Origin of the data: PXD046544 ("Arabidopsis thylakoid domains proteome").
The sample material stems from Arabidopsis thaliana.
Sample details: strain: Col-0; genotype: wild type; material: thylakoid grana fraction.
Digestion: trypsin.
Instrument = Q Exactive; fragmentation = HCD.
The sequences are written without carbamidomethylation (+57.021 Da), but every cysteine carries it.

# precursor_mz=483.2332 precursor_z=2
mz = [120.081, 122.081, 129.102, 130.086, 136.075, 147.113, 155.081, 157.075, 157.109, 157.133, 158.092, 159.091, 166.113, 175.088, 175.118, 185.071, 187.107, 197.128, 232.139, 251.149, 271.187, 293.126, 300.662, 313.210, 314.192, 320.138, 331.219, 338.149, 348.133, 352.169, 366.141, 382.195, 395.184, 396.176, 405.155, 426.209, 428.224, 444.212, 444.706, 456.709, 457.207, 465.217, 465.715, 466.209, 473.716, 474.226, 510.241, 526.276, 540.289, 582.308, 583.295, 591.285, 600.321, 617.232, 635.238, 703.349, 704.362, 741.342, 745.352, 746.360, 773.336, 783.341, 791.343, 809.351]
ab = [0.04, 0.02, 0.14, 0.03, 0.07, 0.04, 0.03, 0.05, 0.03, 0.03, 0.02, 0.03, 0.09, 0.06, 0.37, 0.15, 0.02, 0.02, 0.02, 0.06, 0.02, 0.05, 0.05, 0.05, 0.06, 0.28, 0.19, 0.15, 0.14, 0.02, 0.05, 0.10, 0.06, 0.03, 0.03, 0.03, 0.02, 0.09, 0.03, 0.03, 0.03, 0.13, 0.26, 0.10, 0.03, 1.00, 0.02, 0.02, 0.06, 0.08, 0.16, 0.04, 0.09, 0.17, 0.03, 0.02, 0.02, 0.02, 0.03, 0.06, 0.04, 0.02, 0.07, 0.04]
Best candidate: W(ox)YGPDRR
Probability correct: 90%
PTMs: oxidation on W1; Molecular formula: C43H60N14O12; Precursor error: +0.3 ppm; Measured neutral mass: 964.452 Da; Order not fixed by the main ion series: G3-D5
Peak assignments:
* 175.12 = y1
* 331.22 = y2
* 600.32 = y5
* 300.66 = y5++
* 382.20 = y6++
* 366.14 = b2
* 635.24 = b5
* 791.34 = b6
* 396.18 = b6++
* 157.11 = y1-H2O
* 158.09 = y1-NH3
* 313.21 = y2-H2O
* 314.19 = y2-NH3
* 526.28 = y4-NH3
* 582.31 = y5-H2O
* 583.30 = y5-NH3
* 746.36 = y6-NH3
* 348.13 = b2-H2O
* 405.16 = b3-H2O
* 617.23 = b5-H2O
* 773.34 = b6-H2O
* 175.09 = a1
* 338.15 = a2
* 474.23 = precursor-H2O++
* 155.08 = int(GP)
* 426.21 = int(GPDR)
* 136.08 = imm. Y
* 159.09 = imm. W